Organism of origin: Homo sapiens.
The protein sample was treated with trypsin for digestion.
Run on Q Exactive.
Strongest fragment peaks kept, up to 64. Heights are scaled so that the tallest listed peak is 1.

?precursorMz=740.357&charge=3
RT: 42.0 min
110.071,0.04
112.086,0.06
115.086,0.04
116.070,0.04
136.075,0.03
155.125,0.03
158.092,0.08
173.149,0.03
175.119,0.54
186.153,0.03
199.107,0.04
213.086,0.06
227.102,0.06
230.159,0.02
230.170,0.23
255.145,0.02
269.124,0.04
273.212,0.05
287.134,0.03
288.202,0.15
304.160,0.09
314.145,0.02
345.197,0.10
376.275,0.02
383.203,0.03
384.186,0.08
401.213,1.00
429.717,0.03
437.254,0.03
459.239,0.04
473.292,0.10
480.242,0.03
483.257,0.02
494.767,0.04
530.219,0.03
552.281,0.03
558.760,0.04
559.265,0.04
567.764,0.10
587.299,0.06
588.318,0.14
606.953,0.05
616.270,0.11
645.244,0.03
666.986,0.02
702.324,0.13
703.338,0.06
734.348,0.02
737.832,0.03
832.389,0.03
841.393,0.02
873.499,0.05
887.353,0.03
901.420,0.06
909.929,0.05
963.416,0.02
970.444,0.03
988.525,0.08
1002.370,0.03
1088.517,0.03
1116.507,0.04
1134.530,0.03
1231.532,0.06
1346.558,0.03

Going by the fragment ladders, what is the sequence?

The 3+ precursor at m/z 740.357 corresponds to a neutral mass of 2218.049 Da.

With water plus a proton (19.018) as the starting point, the y ladder from the C-terminus reads:
y1 175.119: +156.101 = R
y2 304.160: +129.041 = E
y3 401.213: +97.053 = P
y5 873.499: +472.286 = a gap that fits D + K(+229.16) (order open)
y6 988.525: +115.026 = D
From: last y ion; to: whole peptide (MH+); difference: 1230.53 = an unassigned stretch

In the b series, reading runs from the N-terminus and begins at a proton (1.007):
b1 345.197: +344.190 = D with the terminal +229.16
b2 459.239: +114.042 = N
b3 587.299: +128.060 = Q
b4 702.324: +115.025 = D
b(n) 1116.507: +414.183 = an unassigned stretch
b(n) 1231.532: +115.025 = perhaps D
b(n) 1346.558: +115.026 = D

Together the steps give (tmt)-DNQD[414.183 Da][115.025 Da]D[472.286 Da]PER, with each open stretch written as its mass.

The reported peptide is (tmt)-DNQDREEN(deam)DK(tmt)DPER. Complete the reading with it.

414.183 = REE (calculated 414.186)
115.025 = N(deam) (calculated 115.027)
472.286 = K(tmt)D (calculated 472.285)
Calculated mass 2218.050 Da; observed 2218.049 Da.

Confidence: 99%
Fragment matches: y1 = 175.119 | y2 = 304.160 | y3 = 401.213 | y5 = 873.499 | y5^2+ = 437.254 | y6 = 988.525 | y6^2+ = 494.767 | y7^2+ = 552.281 | b1 = 345.197 | b2 = 459.239 | b3 = 587.299 | b4 = 702.324 | b5^2+ = 429.717 | b7 = 1116.507 | b7^2+ = 558.760 | b8 = 1231.532 | b8^2+ = 616.270 | b9 = 1346.558 | b11^2+ = 909.929 | y1-17 = 158.092 | y2-17 = 287.134 | y3-18 = 383.203 | y3-17 = 384.186 | b5-17 = 841.393 | b6-17 = 970.444 | b11-17^2+ = 901.420 | a7 = 1088.517 | parent-18^3+ = 734.348 | int(PE-28) = 199.107 | int(DP) = 213.086 | int(PE) = 227.102 | int(DK(tmt)) = 473.292 | int(DREE) = 530.219 | int(N(deam)DK(tmt)) = 588.318 | imm R-17 = 112.086 | intact tag = 230.170 | b7^2+ M+1 = 559.265